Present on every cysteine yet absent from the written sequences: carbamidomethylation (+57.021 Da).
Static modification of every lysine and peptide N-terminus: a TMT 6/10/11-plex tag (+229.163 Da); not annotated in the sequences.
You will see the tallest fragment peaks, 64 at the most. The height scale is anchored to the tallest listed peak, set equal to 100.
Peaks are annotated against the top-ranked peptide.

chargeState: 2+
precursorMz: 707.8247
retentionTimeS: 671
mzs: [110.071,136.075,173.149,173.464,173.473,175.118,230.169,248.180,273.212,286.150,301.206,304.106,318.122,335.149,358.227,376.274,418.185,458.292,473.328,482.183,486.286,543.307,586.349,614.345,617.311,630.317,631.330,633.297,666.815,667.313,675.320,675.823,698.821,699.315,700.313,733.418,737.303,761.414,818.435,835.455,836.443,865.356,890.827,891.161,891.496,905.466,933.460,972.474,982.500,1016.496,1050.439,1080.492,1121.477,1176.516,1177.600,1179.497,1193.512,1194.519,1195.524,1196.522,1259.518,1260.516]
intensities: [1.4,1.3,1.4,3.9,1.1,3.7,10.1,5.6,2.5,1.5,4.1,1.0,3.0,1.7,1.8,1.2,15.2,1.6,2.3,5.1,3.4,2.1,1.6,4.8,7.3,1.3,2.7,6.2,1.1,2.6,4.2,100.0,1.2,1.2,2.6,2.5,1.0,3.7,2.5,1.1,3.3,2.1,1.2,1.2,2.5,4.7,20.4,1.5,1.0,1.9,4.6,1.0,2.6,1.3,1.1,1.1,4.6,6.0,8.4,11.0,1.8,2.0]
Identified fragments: y1 175.118; intact tag 230.169; a1 273.212; b1 301.206; y2-NH3 318.122; y2 335.149; b2 358.227; y3-CH4SO 418.185; a3 458.292; y3 482.183; b3 486.286; b4 543.307; a5 586.349; b5 614.345; prec-CH4SO 2+ 675.823; prec-H2O 2+ 698.821; prec-NH3 2+ 699.315; a6 733.418; y6-CH4SO 737.303; b6 761.414; b7 818.435; y8-CH4SO 865.356; a8 905.466; b8 933.460; b9-CH4SO 1016.496; y10-CH4SO 1050.439; b9 1080.492
Proposed sequence: AGQGAFGN(deam)M(ox)CR, probability 0.99
Molecular formula: C54[13C]4H92N17[15N]O19S2 | Calculated mass: 1413.6332 Da | Explained intensity: 67% | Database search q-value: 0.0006 | Protein match: 60S ribosomal protein L4-like protein (CTHT_0061540, G0SFC3) | Position in protein: 86-96

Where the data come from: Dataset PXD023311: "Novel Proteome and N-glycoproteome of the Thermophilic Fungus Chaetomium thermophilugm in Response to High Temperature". The biological material was derived from Thermochaetoides thermophila. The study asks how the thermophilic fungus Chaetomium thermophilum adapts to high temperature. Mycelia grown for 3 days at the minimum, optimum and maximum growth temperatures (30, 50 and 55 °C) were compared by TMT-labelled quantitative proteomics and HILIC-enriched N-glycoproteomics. The proteins underwent trypsin digestion. Instrument: Q Exactive Plus (fragmentation by HCD).